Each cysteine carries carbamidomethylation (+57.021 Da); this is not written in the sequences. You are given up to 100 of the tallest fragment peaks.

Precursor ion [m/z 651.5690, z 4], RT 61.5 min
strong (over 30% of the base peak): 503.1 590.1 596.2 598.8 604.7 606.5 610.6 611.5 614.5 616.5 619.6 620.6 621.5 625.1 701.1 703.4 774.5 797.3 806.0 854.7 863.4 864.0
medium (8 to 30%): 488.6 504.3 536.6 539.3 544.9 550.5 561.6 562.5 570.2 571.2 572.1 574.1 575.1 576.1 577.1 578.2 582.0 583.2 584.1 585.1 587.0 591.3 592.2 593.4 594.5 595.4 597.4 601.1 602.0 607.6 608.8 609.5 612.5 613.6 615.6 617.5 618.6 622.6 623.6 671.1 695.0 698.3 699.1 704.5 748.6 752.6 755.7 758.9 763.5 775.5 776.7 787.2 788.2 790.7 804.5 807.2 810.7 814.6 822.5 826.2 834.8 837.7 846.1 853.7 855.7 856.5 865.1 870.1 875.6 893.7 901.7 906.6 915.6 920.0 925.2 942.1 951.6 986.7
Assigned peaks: nothing assigned
Possible peptides: unknown
Observed mass: 2602.247 Da

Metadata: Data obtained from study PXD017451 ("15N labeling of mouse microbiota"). Sample details: organism: Mus musculus gut microbiota; material: stool; treatment: 15N-labelled diet; mixture: labelled sample plus unlabelled day 0 reference. Enzyme used for proteolysis: trypsin. Acquired on LTQ Orbitrap Elite with CID. Low-resolution MS/MS; allow 0.5 m/z on fragment masses.